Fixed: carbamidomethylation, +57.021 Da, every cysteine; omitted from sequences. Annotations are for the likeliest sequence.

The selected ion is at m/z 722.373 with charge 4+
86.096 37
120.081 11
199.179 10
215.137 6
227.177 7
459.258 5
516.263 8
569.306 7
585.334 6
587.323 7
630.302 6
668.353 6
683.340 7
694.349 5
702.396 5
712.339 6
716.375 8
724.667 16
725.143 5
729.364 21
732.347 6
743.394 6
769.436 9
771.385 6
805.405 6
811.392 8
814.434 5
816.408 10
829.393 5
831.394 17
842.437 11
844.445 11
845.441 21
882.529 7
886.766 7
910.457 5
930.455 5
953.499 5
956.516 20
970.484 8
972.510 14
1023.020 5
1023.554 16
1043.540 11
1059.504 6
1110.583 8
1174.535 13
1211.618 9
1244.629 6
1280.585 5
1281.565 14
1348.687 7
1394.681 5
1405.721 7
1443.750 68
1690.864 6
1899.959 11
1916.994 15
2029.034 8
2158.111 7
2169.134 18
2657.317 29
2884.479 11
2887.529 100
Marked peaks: 683.340 y(5) | 811.392 y(6) | 910.457 y(7) | 1023.554 y(8) | 1110.583 y(9) | 1211.618 y(10) | 1348.687 y(11) | 1405.721 y(12) | 845.441 y(15) 2+ | 1916.994 y(17) | 1023.020 y(18) 2+ | 2158.111 y(19) | 630.302 b(5) | 729.364 b(6) | 842.437 b(7) | 970.484 b(8) | 694.349 y(12)-H2O 2+ | 1899.959 y(17)-NH3 | 712.339 b(6)-NH3 | 1443.750 precursor 2+ | 86.096 immonium L/I
Proposed sequence: LCELNVIQQVANVGHTSIVQNAWHR (99%)
Mods: only the fixed ones; Chemical formula: C125H200N40O37S; Calculated monoisotopic mass: 2885.4719 Da; Explained intensity: 38%; Bond coverage: 13 of 24; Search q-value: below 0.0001; Residues whose order the peaks leave open: L1-N5, Q9-V10, A11-V13, N21-R25

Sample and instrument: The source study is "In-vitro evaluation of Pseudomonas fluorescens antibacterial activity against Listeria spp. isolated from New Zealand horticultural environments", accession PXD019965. The sample analysed here came from Pseudomonas fluorescens. Pseudomonas fluorescens isolates from an apple packhouse that inhibit Listeria on solid media were profiled by whole-cell lysate proteomics to compare secretion system proteins, especially the type VI secretion system, among strains. Four strains were analysed. Cultures grown 24 h in BHI broth, pelleted; whole-cell lysates urea-denatured, cysteines alkylated with iodoacetamide, trypsin digested; nanoLC-MS/MS on TripleTOF 6600 with information-dependent acquisition, ProteinPilot search against UniProt P. fluorescens. Sample details: material: cells; medium: BHI broth; time: 24 h growth; extract: whole-cell lysate, tryptic digest. Digestion was done with trypsin. Tandem mass spectra were obtained on TripleTOF 6600.